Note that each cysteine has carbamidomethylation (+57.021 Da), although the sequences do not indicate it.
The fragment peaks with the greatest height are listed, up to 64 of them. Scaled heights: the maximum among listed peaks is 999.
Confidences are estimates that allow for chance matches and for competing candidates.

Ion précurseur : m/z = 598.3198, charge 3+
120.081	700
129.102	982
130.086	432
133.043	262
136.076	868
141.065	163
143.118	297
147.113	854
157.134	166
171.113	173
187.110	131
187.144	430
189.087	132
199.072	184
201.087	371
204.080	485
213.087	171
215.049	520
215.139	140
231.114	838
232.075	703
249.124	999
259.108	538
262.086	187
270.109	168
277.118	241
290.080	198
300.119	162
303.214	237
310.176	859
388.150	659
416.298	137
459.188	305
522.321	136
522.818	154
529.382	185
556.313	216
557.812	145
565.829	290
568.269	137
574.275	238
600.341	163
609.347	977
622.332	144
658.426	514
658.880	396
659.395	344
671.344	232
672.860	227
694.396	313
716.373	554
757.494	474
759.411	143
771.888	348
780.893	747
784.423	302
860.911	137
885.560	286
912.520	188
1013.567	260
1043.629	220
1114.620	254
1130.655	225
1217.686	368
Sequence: EFEAVSSGTQVEIIRK [99%]
Error: +0.5 ppm
Share of listed intensity explained: 50%
Bonds covered: 13 of 15
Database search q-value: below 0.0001
Measured neutral mass: 1791.938 Da
Residues the ladder does not order: E1-F2, G8-T9
Peak labels:
| m/z | ion |
|---|---|
| 120.08 | imm F |
| 129.10 | y1-H2O+ |
| 130.09 | y1-NH3+ |
| 143.12 | internal AV-CO |
| 147.11 | y1+ |
| 171.11 | internal AV |
| 187.11 | internal VS |
| 201.09 | internal EA |
| 249.12 | a2+ |
| 259.11 | b2-H2O+ |
| 277.12 | b2+ |
| 303.21 | y2+ |
| 388.15 | b3-H2O+ |
| 416.30 | y3+ |
| 459.19 | b4-H2O+ |
| 529.38 | y4+ |
| 565.83 | y10++ |
| 600.34 | y11-H2O++ |
| 609.35 | y11++ |
| 658.43 | y5+ |
| 658.88 | y12++ |
| 694.40 | y13++ |
| 757.49 | y6+ |
| 885.56 | y7+ |
| 1043.63 | y9+ |
| 1130.66 | y10+ |
| 1217.69 | y11+ |

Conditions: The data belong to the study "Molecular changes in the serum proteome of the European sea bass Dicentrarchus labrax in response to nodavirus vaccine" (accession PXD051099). Sample from Dicentrarchus labrax. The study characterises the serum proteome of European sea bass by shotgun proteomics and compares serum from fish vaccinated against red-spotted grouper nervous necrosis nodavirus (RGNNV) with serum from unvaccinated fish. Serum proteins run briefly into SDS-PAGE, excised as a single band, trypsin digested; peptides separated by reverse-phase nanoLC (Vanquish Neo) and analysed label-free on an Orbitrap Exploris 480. Proteins were digested with trypsin. Tandem mass spectra were obtained on Orbitrap Exploris 480.